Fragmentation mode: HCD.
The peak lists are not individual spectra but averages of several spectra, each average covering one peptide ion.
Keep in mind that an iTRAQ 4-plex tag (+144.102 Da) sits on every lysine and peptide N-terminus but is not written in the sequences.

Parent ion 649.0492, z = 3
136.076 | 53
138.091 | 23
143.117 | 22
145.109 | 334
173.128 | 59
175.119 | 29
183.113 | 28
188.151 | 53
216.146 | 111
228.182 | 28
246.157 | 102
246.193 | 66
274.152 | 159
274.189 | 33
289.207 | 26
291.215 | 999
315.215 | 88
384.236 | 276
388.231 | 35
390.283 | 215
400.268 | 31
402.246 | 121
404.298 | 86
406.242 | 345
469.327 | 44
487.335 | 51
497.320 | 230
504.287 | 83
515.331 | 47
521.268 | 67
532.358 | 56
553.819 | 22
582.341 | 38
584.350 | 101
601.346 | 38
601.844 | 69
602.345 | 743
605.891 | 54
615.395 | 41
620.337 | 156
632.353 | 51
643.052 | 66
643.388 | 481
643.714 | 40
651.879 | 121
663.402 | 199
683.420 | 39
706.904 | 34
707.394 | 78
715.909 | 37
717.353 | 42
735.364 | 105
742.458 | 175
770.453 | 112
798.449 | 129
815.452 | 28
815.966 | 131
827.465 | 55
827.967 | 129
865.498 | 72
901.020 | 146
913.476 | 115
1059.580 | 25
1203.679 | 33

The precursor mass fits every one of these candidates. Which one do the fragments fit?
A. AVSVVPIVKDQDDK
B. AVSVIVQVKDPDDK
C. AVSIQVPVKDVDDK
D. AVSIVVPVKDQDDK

Candidate C. Matches (b and y ions) = 10 for A, 10 for B, 23 for C and 12 for D.

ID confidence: 99%
Labelled peaks: 291.215 = y1 +K; 406.242 = y2 +D; 521.268 = y3 +D; 620.337 = y4 +V; 735.364 = y5 +D; 504.287 = y6^2+ +K; 553.819 = y7^2+ +V; 1203.679 = y8 +P; 602.345 = y8^2+; 651.879 = y9^2+ +V; 715.909 = y10^2+ +Q; 815.966 = y12^2+ +SI; 865.498 = y13^2+ +V; 216.146 = b1 +A; 315.215 = b2 +V; 402.246 = b3 +S; 515.331 = b4 +I; 643.388 = b5 +Q; 742.458 = b6 +V; 605.891 = b9^2+ +PVK; 663.402 = b10^2+ +D; 770.453 = b12^2+ +VD; 827.967 = b13^2+ +D; 274.189 = y1-NH3; 388.231 = y2-H2O; 717.353 = y5-H2O; 706.904 = y10-H2O^2+; 707.394 = y10-NH3^2+; 384.236 = b3-H2O; 497.320 = b4-H2O; 188.151 = a1; 487.335 = a4; 615.395 = a5; 643.052 = precursor-H2O^3+; 469.327 = internal-PVK; 584.350 = internal-PVKD; 683.420 = internal-PVKDV; 798.449 = internal-PVKDVD; 145.109 = whole tag